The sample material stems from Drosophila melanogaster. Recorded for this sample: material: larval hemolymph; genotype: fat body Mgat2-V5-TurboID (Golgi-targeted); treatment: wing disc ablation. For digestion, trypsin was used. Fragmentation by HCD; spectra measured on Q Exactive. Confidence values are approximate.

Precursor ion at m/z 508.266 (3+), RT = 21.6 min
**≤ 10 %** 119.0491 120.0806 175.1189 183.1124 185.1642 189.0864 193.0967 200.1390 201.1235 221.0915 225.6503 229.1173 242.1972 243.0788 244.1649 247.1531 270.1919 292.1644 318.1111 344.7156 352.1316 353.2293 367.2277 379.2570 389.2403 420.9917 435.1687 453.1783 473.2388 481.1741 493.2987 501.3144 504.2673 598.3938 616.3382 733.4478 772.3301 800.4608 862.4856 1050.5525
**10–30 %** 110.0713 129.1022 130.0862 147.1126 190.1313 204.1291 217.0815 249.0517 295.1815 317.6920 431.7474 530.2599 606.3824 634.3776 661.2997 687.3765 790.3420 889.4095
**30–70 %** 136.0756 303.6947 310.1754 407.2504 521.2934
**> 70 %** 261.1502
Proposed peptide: RIHNIVEMGYYK (0.99)
Modified residues: none
Calculated mass: 1521.7762 Da
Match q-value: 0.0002
Source protein: Larval serum protein 1 beta chain (Lsp1beta, P11996)
Position in protein: 402-413
Peak labels:
ion	m/z
imm(H)	110.0713
y1-H2O	129.1022
y1-NH3	130.0862
imm(Y)	136.0756
y1	147.1126
GY-CO internal	193.0967
VE-CO internal	201.1235
b3²⁺	204.1291
GY internal	221.0915
VE internal	229.1173
a2	242.1972
b4²⁺	261.1502
b2	270.1919
y2-H2O	292.1644
y2	310.1754
b5²⁺	317.6920
EMG internal	318.1111
MGY internal	352.1316
b6²⁺	367.2277
a3	379.2570
b3-H2O	389.2403
b3	407.2504
b7²⁺	431.7474
y3	473.2388
EMGY internal	481.1741
a4	493.2987
b4-NH3	504.2673
b4	521.2934
y4	530.2599
a5	606.3824
b5	634.3776
y5	661.2997
b6	733.4478
y6-H2O	772.3301
y6	790.3420
b7	862.4856
y7	889.4095
b9	1050.5525